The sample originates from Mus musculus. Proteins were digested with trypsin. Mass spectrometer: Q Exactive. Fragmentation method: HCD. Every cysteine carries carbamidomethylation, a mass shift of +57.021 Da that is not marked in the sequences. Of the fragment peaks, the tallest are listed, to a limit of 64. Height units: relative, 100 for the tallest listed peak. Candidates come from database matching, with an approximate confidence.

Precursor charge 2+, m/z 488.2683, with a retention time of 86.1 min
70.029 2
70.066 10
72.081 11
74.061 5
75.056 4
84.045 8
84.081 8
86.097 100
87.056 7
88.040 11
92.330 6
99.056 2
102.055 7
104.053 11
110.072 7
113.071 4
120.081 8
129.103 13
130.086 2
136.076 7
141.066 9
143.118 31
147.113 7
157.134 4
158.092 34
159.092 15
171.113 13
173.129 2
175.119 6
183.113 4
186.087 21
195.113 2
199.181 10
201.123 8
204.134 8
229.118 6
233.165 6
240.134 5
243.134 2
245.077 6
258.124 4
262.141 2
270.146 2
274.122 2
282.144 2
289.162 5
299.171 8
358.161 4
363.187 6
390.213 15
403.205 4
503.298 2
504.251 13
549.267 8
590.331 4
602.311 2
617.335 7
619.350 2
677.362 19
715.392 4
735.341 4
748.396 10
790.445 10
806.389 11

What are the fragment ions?
84.081: Imm-K-NH3 | 86.097: Imm-L/I | 87.056: a1 | 129.103: y1-H2O | 130.086: y1-NH3 | 147.113: y1 | 158.092: a2 | 159.092: Imm-W | 173.129: internal LS-CO | 183.113: internal LS-H2O | 186.087: b2 | 201.123: internal LS | 204.134: y2 | 282.144: b3-NH3 | 299.171: b3 | 390.213: y3 | 503.298: y4 | 590.331: y5 | 677.362: y6 | 790.445: y7

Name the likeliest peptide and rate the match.
* NALSSLWGK (confident)
Likely interfering peptide: IDEVEEMLTNNR, 3+, precursor 488.24. Ions: 175.119: y1 | 229.118: b2 | 289.162: y2 | 358.161: b3 | 403.205: y3 | 504.251: y4 | 617.335: y5